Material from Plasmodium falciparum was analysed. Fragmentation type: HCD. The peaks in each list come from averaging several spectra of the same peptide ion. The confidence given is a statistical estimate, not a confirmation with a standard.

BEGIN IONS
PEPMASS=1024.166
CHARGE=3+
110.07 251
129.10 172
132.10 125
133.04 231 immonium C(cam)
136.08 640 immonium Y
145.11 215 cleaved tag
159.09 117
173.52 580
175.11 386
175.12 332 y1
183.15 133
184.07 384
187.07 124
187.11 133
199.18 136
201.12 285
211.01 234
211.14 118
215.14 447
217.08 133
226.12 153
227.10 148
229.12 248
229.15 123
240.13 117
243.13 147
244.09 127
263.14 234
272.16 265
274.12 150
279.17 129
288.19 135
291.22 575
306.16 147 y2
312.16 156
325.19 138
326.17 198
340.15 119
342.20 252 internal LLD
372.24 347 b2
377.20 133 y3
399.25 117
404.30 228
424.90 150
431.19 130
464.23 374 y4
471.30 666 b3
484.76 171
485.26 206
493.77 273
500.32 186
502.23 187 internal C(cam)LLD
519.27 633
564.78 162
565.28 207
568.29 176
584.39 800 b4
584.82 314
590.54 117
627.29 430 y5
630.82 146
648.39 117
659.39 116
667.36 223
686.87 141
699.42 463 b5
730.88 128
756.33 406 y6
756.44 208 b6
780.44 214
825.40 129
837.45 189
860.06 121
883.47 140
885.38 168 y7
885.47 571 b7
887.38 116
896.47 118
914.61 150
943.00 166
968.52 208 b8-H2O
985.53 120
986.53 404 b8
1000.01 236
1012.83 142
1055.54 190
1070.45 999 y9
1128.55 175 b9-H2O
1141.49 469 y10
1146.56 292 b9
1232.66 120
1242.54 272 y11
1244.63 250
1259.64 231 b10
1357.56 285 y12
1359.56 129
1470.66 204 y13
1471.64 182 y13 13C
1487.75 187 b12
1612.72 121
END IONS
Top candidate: (itraq4)-QVVIDGETC(cam)LLDILDTAGQEEYSAMR (firm, 99%)
Cleavages seen: 22 of 25